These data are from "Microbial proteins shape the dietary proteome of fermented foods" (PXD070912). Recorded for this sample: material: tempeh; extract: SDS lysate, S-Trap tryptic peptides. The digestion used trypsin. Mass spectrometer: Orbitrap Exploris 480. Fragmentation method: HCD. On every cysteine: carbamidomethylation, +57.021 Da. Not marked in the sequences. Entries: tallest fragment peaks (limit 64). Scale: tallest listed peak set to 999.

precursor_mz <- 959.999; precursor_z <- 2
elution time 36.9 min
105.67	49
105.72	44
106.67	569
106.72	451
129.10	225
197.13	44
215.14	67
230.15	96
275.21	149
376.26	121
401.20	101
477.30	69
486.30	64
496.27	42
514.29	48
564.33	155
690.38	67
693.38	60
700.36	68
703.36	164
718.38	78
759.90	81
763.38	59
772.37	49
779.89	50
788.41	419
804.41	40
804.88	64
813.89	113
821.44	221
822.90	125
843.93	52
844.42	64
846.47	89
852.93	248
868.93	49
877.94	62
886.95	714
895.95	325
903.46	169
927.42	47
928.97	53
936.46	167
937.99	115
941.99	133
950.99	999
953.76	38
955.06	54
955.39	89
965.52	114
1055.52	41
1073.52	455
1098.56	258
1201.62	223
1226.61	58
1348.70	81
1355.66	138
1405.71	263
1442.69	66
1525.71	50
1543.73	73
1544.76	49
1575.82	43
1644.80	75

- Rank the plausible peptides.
  - LTEGLGFKHDQESTTKK: firm

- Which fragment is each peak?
  prec-18(2+) 950.99, b16(2+) 886.95, y9 1073.52, y14(2+) 788.41, y12 1405.71, b10 1098.56, y15(2+) 852.93, y1-18 129.10, y10 1201.62, y7 821.44, y16(2+) 903.46, y8 936.46, y12(2+) 703.36, y5 564.33, y2 275.21, b12 1355.66, b15(2+) 822.90, y3 376.26, b9-18 965.52, b15-18(2+) 813.89, b4 401.20, int TK 230.15, b8 846.47, y11 1348.70, y13(2+) 759.90, b7 718.38, b15 1644.80, b14 1543.73, y4 477.30, b7-18 700.36, b2 215.14, a7 690.38, b13 1442.69, a5 486.30, y15-17(2+) 844.42, b16-18(2+) 877.94, y6 693.38, b11 1226.61, y15-18(2+) 843.93, y14-17(2+) 779.89, b14(2+) 772.37, b5 514.29, b2-18 197.13, y14 1575.82, b5-18 496.27, y9-18 1055.52, y7-17 804.41

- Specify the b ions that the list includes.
  b2, b4, b5, b7, b8, b10, b11, b12, b13, b14, b15 and b16.